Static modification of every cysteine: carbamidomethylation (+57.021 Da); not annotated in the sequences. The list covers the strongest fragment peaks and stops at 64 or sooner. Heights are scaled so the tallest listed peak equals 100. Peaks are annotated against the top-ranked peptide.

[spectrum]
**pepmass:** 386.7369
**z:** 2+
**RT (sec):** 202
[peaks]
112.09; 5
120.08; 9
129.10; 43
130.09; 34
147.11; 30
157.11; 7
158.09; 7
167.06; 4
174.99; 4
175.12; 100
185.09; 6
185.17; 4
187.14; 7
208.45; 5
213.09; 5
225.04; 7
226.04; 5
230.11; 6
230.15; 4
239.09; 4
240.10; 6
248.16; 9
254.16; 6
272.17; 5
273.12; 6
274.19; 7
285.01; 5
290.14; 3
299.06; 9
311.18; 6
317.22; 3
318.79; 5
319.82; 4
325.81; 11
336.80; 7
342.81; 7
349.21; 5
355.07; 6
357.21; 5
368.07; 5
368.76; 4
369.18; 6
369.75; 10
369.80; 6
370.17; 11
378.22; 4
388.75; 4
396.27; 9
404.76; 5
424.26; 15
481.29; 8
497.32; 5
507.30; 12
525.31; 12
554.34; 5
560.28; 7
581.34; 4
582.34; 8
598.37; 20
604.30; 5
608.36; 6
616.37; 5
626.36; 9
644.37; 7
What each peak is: y1 +K = 147.11; y2 +T = 248.16; y3 +T = 349.21; y6 +PGI = 616.37; b2 +RP = 254.16; b3 +G = 311.18; b4 +I = 424.26; b5 +T = 525.31; b6 +T = 626.36; y1-H2O = 129.10; y1-NH3 = 130.09; y2-H2O = 230.15; y6-H2O = 598.37; b5-H2O = 507.30; b6-H2O = 608.36; a4 = 396.27; a5 = 497.32; p-NH3^2 = 378.22; R-NH3 immonium = 112.09
Putative IDs: {"RPGITTK": "very high, 99%"}
Mods: none
Error: -1.3 ppm
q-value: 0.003
Neutral mass: 771.459 Da

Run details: For digestion, trypsin was used. Tandem mass spectra were obtained on Q Exactive by means of HCD fragmentation.